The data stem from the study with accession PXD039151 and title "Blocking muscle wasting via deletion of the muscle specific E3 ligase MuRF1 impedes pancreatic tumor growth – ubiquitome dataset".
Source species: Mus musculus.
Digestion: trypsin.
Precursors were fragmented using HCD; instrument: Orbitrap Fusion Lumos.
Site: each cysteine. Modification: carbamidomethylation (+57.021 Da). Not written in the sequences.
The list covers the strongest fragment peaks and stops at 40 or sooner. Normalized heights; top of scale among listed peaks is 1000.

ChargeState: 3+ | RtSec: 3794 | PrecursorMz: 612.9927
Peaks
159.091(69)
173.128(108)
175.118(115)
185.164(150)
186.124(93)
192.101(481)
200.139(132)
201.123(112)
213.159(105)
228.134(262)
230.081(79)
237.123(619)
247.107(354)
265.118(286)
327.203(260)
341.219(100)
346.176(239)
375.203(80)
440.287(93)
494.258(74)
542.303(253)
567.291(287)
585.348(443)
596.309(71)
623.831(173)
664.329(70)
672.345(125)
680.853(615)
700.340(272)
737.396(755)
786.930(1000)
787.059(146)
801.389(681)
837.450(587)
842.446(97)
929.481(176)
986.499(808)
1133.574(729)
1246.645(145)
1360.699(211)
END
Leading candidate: YTVINLFGKTSYQFR (0.99)
PTMs: none | Formula: C87H129N21O23 | Intensity explained: 84% | Cleavages seen: 11 of 14 | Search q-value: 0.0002 | From protein: Titin (Ttn, A2ASS6) | Position in protein: 32968-32982 | Measured neutral mass: 1835.956 Da | Order not fixed by the main ion series: S11-F14
Peak identities:
173.128: internal TV-CO
175.118: y1
185.164: internal VI-CO
186.124: internal GK
200.139: internal IN-CO
201.123: internal TV
213.159: internal VI
228.134: internal IN
237.123: a2
247.107: b2-H2O
265.118: b2
327.203: internal VIN
341.219: internal INL
346.176: b3-H2O
375.203: internal NLF
440.287: internal VINL
567.291: y9^2+
623.831: y10^2+
672.345: y11-NH3^2+
680.853: y11^2+
700.340: y5
737.396: y12^2+
786.930: y13^2+
801.389: y6
837.450: y14^2+
929.481: y7
986.499: y8
1133.574: y9
1246.645: y10
1360.699: y11